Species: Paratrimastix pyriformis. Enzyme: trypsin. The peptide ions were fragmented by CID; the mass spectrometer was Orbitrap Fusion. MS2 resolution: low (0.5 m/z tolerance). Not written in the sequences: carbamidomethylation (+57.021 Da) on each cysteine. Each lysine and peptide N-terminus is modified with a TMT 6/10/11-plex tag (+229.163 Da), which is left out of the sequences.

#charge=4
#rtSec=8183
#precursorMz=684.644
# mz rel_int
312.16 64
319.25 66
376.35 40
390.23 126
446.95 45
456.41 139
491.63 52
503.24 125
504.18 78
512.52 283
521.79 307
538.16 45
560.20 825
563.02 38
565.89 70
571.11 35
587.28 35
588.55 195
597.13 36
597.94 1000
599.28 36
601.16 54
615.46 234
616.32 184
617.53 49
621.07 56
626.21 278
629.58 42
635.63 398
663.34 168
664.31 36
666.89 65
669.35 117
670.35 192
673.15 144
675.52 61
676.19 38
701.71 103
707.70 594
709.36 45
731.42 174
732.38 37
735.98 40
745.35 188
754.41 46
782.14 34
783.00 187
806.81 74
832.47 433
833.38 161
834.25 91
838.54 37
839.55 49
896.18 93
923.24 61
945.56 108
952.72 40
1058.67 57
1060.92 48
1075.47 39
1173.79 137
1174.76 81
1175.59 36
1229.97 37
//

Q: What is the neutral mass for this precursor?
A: 2734.547 Da; that is (m/z − 1.00728) times 4.

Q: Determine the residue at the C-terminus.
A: Arginine [R].

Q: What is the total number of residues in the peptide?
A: Length: 21 residues.

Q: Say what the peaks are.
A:
y3: 319.25
y4: 390.23
y5: 503.24
b10^3: 521.79
b11^3: 560.20
b6^2: 565.89
b12^3 or y17^3: 597.94
b7^2: 615.46
b13^3: 635.63
b14^3: 669.35
b15^3: 707.70
y7: 731.42
y7 13C: 732.38
b10^2: 782.14
b17^3: 783.00
y8: 832.47
y8 13C: 833.38
b11^2: 839.55
b12^2: 896.18
y9: 945.56
b13^2: 952.72
y10: 1058.67
b17^2 or y11: 1173.79

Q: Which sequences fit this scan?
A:
1. KPPYEGVHPVDLITDILAGSR (0.99)

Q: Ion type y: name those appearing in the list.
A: y3, y4, y5, y7, y8, y9 and y10.